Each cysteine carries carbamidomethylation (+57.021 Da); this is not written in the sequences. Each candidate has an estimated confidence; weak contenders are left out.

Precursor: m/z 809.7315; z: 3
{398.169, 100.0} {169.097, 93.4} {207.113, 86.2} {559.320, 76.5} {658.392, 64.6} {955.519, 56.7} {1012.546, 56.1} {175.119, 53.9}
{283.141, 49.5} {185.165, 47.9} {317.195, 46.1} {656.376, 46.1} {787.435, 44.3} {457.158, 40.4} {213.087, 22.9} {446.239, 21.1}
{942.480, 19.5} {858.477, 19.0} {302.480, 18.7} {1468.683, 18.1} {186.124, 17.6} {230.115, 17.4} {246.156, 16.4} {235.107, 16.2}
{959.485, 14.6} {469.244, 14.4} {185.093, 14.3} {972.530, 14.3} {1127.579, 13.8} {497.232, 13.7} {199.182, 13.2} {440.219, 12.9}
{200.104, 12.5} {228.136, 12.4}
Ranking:
1. TGAINLGQGFPDEDGPAEVLEAAR, confident
Modifications: none
Share of listed intensity explained: 62%
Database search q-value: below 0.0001
Precursor neutral mass: 2426.173 Da
Stretches of unproven order: T1-A3, I4-F10, P11-E13
Annotation:
175.119,y1
246.156,y2
317.195,y3
446.239,y4
559.320,y5
658.392,y6
787.435,y7
858.477,y8
955.519,y9
1012.546,y10
1127.579,y11
1468.683,y14
230.115,b3
959.485,b10
440.219,b5-NH3
942.480,b10-NH3
169.097,int. PA
185.093,int. PD-CO
213.087,int. PD
228.136,int. IN
457.158,int. PDED

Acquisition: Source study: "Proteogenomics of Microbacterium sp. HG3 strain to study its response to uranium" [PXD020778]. The specimen is from Microbacterium sp. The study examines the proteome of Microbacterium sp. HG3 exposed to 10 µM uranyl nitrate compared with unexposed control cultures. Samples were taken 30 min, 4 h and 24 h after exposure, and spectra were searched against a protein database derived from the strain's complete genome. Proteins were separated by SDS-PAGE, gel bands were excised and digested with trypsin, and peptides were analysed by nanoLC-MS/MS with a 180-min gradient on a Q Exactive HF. Conditions of this sample: strain: HG3. Proteolysis was carried out with trypsin. The mass spectrometer used for acquisition was Q Exactive HF.